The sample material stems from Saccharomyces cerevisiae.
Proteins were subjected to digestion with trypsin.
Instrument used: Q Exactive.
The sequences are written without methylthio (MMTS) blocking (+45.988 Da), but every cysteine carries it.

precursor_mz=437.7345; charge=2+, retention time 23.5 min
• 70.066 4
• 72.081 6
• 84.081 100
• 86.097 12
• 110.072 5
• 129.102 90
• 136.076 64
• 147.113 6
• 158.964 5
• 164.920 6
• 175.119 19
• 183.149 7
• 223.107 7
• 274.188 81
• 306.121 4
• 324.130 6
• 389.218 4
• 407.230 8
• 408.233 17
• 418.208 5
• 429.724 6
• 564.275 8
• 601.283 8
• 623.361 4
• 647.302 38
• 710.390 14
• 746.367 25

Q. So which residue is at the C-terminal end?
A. That is arginine (R).

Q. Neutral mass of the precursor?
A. (m/z − 1.00728) × 2 = 873.454 Da.

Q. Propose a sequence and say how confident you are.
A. KVEEDVR (secure, 99%)

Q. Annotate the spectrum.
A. {"immonium V": 72.081, "immonium K-NH3": 84.081, "y1": 175.119, "y2": 274.188, "y3": 389.218, "b5": 601.283, "y5": 647.302, "y6": 746.367}

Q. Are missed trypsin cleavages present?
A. Missed sites: 1, after K1.